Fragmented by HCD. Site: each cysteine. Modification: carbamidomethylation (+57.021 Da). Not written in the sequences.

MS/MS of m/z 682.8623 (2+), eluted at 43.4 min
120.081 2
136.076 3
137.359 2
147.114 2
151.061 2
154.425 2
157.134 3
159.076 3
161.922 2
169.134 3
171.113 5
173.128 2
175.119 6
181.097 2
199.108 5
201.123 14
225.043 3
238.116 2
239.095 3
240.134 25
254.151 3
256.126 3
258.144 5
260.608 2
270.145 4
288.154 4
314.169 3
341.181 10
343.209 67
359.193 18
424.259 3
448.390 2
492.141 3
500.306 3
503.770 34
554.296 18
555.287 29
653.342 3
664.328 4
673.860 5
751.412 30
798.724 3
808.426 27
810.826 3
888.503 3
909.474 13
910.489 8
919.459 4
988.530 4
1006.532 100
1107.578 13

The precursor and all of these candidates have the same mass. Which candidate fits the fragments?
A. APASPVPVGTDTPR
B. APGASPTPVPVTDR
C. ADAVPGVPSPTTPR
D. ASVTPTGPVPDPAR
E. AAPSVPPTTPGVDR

Choice D (ASVTPTGPVPDPAR). Counting the matched b and y ions gives 2 for A, 1 for B, 1 for C, 13 for D and 2 for E.

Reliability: 0.99
Fragment matches: 159.08: b2; 171.11: internal TP-CO; 173.13: internal VT-CO; 175.12: y1; 181.10: internal TP-H2O; 199.11: internal TP; 201.12: internal VT; 240.13: b3-H2O; 254.15: internal GPV; 258.14: b3; 270.15: internal SVT-H2O; 288.15: internal SVT; 341.18: b4-H2O; 343.21: y3; 359.19: b4; 503.77: y10^2; 554.30: y11^2; 555.29: y5; 673.86: p-H2O^2; 751.41: y7; 808.43: y8; 909.47: y9; 988.53: y10-H2O; 1006.53: y10; 1107.58: y11